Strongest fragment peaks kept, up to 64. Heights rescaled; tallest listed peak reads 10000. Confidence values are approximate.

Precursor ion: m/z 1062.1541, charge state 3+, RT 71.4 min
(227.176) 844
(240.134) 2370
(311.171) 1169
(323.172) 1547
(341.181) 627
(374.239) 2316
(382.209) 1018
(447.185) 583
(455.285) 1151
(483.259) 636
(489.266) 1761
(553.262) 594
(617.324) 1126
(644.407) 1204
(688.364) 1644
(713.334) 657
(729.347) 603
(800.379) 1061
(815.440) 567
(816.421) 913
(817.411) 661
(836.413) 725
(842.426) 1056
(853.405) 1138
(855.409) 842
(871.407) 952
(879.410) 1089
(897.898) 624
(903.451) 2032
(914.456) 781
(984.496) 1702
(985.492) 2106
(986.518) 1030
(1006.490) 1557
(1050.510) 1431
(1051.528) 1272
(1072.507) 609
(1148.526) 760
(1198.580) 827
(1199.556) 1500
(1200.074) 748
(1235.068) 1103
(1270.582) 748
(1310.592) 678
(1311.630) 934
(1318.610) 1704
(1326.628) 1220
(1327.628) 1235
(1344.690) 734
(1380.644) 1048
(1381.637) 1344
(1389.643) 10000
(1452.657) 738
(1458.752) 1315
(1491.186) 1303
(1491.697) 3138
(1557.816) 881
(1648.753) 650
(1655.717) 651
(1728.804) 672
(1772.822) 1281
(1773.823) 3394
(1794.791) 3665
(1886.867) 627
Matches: unknown
Neutral mass: 3183.440 Da

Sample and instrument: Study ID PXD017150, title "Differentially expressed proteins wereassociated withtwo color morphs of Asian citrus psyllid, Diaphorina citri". The analysed material came from Diaphorina citri. Proteins were digested with trypsin. Instrument of acquisition: Q Exactive.